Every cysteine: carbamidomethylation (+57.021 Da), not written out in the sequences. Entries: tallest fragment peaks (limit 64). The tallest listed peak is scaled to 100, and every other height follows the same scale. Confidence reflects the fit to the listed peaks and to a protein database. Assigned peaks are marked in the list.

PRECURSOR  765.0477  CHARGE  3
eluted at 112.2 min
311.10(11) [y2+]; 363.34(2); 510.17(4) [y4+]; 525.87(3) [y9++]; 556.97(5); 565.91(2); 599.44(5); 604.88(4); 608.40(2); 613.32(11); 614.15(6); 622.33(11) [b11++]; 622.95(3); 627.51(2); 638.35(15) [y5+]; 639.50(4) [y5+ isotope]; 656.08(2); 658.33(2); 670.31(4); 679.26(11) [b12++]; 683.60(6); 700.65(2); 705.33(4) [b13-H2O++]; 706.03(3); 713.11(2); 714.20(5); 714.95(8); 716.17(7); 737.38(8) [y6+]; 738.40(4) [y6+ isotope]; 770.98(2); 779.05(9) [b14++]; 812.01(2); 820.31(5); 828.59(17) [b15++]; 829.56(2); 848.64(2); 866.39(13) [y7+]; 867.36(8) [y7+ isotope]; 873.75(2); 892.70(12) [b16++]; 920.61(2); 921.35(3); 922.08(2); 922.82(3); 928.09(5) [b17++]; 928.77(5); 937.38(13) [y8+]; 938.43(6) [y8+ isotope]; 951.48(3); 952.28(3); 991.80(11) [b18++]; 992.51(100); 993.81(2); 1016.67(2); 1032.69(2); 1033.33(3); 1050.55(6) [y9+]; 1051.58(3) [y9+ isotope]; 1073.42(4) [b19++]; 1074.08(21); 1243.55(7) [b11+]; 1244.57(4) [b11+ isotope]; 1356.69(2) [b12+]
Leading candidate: DNSRNLDLDSIIAEVKAQYE
Reliability: 45%
Alternatives: DNNRSLDLDSIIAEVKAQYE (45%)
Different peptides fit this precursor.
Measured neutral mass: 2292.121 Da

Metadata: This sample is of Schizosaccharomyces pombe OY26 origin. Sample conditions: strain: oy26; material: whole cell lysate; extract: in-gel digest with AspN. Enzyme: Asp-N. Acquired on LTQ Orbitrap Elite with CID. Expect fragment mass errors of up to 0.5 m/z.